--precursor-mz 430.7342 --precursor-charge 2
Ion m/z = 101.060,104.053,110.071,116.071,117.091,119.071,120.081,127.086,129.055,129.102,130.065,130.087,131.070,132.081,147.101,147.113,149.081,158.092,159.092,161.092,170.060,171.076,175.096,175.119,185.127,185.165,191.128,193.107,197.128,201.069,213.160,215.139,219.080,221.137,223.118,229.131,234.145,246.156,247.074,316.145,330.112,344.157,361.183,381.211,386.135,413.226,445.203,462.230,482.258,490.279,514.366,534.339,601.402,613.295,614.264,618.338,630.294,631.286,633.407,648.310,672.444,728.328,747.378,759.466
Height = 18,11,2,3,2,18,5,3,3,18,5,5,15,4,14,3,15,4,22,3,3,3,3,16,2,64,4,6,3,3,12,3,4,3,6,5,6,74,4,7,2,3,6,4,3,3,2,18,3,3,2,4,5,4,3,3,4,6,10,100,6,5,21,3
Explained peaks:
* 158.09 = y1-NH3
* 159.09 = imm. W
* 175.12 = y1
* 185.17 = a2
* 213.16 = b2
* 229.13 = y2-NH3
* 246.16 = y2
* 316.15 = y5-NH3^2
* 344.16 = y3-NH3
* 361.18 = y3
* 445.20 = y4-NH3
* 462.23 = y4
* 630.29 = y5-H2O
* 631.29 = y5-NH3
* 648.31 = y5
* 747.38 = y6
Candidates:
1. IVWTDAR	near certain, 99%
Modified residues: none | Elemental formula: C39H61N11O11 | Share of listed intensity explained: 58% | Bond coverage: 6 of 6 | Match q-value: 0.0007 | Source protein: Low-density lipoprotein receptor-related protein 1B (LRP1B, Q9NZR2) | Species: Homo sapiens | Neutral mass: 859.454 Da | Stretches of unproven order: none

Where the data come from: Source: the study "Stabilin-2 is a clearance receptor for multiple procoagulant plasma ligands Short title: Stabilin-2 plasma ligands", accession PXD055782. Material from Homo sapiens was analysed. The study looks for plasma proteins cleared by the receptor stabilin-2, whose damaging variants are linked to venous thrombosis. Cells stably expressing stabilin-2 fused to TurboID were incubated with human plasma and biotin. Biotinylated proteins from endocytic vesicles were purified on streptavidin and identified by mass spectrometry to find stabilin-2 specific ligands. The sample: material: cultured cells incubated with human plasma; treatment: human plasma and biotin (TurboID proximity labeling); extract: streptavidin pull-down of biotinylated proteins. enzyme=trypsin. Acquisition details: instrument Q Exactive, fragmentation HCD.